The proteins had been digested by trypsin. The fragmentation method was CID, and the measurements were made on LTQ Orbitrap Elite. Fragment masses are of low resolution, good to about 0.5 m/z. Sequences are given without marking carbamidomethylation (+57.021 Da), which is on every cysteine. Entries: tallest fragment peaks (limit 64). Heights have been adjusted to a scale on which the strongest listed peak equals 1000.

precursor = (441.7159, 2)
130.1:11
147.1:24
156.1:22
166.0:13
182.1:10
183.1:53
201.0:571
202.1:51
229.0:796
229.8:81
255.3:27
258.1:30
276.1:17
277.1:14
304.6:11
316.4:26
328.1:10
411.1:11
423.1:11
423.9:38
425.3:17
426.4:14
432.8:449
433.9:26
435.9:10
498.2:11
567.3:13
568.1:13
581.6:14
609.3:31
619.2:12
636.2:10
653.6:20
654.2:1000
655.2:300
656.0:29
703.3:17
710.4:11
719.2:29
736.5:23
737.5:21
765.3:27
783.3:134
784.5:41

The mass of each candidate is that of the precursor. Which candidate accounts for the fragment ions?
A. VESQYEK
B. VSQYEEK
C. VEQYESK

VESQYEK, candidate A. Count of matched b and y ions: 9 for A, 5 for B and 6 for C.

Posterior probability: 99%
Peak identities:
147.1,y1
201.0,a2
229.0,b2
258.1,y2-18
432.8,p-18^2+
654.2,y5
655.2,y5 M+1
719.2,b6-17
736.5,b6
765.3,y6-18
783.3,y6
784.5,y6 M+1